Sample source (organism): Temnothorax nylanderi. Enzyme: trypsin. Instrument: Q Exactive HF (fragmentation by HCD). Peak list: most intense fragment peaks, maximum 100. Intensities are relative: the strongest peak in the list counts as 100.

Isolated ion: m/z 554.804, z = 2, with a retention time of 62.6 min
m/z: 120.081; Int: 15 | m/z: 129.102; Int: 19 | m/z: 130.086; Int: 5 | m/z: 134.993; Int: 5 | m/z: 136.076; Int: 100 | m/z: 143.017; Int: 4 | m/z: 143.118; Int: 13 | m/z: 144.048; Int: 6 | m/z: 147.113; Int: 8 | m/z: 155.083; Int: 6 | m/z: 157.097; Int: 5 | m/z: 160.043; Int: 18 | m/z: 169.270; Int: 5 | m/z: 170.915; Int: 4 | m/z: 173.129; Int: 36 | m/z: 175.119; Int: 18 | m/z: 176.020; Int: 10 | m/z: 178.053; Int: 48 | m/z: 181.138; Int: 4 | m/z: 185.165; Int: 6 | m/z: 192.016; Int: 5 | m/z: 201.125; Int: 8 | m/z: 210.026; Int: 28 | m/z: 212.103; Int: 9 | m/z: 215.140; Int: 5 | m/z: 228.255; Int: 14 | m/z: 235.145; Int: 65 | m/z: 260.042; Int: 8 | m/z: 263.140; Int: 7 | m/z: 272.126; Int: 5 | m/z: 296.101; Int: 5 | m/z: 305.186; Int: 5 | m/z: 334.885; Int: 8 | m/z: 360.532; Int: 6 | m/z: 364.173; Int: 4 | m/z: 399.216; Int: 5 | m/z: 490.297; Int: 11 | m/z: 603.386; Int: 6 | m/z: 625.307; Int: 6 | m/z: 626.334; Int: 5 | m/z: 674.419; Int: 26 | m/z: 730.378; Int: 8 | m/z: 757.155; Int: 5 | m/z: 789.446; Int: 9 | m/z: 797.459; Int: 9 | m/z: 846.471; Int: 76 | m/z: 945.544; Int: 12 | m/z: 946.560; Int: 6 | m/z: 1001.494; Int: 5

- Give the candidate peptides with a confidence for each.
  {"YVGDAITLTR": "confident"}

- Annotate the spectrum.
  129.102 → int(VG-28)
136.076 → imm Y
157.097 → int(VG)
175.119 → y1
215.140 → int(IT)
235.145 → a2
263.140 → b2
272.126 → int(VGD)
490.297 → y4
603.386 → y5
674.419 → y6
789.446 → y7
846.471 → y8
945.544 → y9

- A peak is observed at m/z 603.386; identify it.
  The signal at m/z 603.386 corresponds to y5, namely the last 5 residues (ITLTR), charge 1+.

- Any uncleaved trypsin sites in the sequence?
  No missed sites.